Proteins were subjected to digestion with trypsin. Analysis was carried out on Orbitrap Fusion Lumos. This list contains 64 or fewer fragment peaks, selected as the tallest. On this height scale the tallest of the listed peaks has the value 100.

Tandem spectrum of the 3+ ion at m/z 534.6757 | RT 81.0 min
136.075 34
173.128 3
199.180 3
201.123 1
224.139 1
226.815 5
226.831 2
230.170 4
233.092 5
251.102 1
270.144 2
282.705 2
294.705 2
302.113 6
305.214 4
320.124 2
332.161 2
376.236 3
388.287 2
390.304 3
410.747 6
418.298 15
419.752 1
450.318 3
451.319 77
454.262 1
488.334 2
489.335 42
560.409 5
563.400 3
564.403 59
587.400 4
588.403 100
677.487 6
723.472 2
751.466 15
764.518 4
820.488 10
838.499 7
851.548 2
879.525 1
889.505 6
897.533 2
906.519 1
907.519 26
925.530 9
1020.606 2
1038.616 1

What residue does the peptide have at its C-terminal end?
Lysine, K.

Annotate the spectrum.
b(3) (588.403) | y(1) (451.319) | y(2) (564.403) | b(2) (489.335) | imm Y (136.075) | b(6)-18 (907.519) | b(1) (418.298) | b(4) (751.466) | b(5)-18 (820.488) | b(6) (925.530) | b(5) (838.499) | y(3) (677.487) | int. YS-18 (233.092) | a(3) (560.409) | y(4) (764.518) | tag ion (305.214) | int. SL-28 (173.128) | a(1) (390.304) | y(5) (851.548) | b(7)-18 (1020.606) | a(6) (897.533) | y(2)(2+) (282.705) | a(4) (723.472) | int. YS (251.102) | b(7) (1038.616) | int. SL (201.123)

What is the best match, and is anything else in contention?
[+304.2071]-IAVYSSLIK[+304.2071] [99%]

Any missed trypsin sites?
No missed cleavages.

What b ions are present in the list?
b1, b2, b3, b4, b5, b6 and b7.

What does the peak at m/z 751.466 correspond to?
What appears at m/z 751.466 is b(4), namely the first 4 residues (IAVY), charge 1+.